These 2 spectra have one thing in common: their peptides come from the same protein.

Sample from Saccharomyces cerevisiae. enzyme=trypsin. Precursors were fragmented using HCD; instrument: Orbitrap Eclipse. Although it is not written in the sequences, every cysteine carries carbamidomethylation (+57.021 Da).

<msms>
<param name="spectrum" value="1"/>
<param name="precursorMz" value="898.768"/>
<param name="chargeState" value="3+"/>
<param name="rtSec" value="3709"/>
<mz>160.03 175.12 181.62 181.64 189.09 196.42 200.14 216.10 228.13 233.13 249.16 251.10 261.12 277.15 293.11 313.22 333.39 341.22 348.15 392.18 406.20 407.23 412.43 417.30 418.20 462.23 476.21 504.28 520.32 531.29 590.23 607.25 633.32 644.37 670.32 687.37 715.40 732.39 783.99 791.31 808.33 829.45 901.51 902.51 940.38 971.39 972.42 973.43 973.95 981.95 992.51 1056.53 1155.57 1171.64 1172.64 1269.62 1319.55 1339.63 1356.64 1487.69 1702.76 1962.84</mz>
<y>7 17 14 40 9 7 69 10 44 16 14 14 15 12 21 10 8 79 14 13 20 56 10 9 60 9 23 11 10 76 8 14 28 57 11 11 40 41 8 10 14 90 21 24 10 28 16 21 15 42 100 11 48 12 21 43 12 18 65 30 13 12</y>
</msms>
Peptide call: NLLYEVPYSQMSNYYNAIINER
Confidence: secure
Other contenders: none found
Identified fragments:
175.12,y1
418.20,y3
531.29,y4
644.37,y5
715.40,y6
1155.57,y9
1269.62,y10
1356.64,y11
1487.69,y12
981.95,y16^2
228.13,b2
341.22,b3
504.28,b4
633.32,b5
732.39,b6
829.45,b7
992.51,b8
1702.76,b14
1339.63,y11-NH3
670.32,y11-NH3^2
973.43,y16-NH3^2
1962.84,b16-NH3
200.14,a2
313.22,a3
216.10,internal SQ
233.13,internal PY-CO
249.16,internal LY-CO
251.10,internal YS
261.12,internal PY
277.15,internal LY
293.11,internal YE
348.15,internal PYS
392.18,internal YEV
406.20,internal LYE
476.21,internal PYSQ
607.25,internal PYSQM

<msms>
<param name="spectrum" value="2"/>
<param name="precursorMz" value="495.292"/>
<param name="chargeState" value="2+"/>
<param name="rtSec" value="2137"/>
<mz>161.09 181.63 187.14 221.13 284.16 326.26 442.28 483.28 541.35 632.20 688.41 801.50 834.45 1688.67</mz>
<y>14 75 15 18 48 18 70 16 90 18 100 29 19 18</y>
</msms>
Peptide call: STLFVAPVR
Confidence: secure
Other contenders: none found
Identified fragments:
442.28,y4
541.35,y5
688.41,y6
801.50,y7
284.16,b3-H2O
161.09,a2

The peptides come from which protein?
A-factor-processing enzyme (STE23, Q06010).

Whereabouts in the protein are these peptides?
NLLYEVPYSQMSNYYNAIINER (682-703), STLFVAPVR (998-1006).

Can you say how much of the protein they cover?
3% of the protein: 31 of 1027 residues.